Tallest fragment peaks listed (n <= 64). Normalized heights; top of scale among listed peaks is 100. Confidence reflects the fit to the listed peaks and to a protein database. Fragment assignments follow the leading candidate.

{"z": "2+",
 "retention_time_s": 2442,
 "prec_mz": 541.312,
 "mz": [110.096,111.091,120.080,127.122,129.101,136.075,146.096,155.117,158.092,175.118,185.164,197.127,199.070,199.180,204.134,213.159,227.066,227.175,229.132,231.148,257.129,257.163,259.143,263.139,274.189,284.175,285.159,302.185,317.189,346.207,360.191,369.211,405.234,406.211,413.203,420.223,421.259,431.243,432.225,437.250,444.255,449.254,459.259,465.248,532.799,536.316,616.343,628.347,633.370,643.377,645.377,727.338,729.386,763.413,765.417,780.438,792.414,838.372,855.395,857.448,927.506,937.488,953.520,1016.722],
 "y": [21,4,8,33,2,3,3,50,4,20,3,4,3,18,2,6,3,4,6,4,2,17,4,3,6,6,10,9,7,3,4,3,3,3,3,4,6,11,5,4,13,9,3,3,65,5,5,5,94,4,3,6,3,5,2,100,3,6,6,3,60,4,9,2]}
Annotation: imm F (120.080); a1 (127.122); imm Y (136.075); b1 (155.117); y1-NH3 (158.092); y1 (175.118); internal PV (197.127); y2-NH3 (257.163); internal VY (263.139); y2 (274.189); b2-H2O (284.175); b2-NH3 (285.159); b2 (302.185); y5^2+ (317.189); internal PVY (360.191); y3-NH3 (420.223); a3 (421.259); b3-H2O (431.243); b3-NH3 (432.225); y3 (437.250); b3 (449.254); internal PVYV (459.259); precursor-NH3^2+ (532.799); y4 (536.316); y5-NH3 (616.343); b5-NH3 (628.347); y5 (633.370); b5 (645.377); y6-NH3 (763.413); y6 (780.438); y7 (927.506)
Rank 1: [+26.0157]-KFFPVYVR
Estimated probability: 90%
Alternatives: none found
Bond coverage: 7 of 7
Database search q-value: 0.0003
From protein: Cytochrome c, class I (Fjoh_2538, A5FGW1)
Protein positions: 3-10
Organism: Flavobacterium johnsoniae
Measured neutral mass: 1080.609 Da
Order taken from the database: none

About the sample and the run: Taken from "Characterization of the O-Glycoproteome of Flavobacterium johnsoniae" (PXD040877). The sample was prepared from Flavobacterium johnsoniae UW101. Digestion protease: trypsin. Analysis was carried out on Orbitrap Fusion Lumos.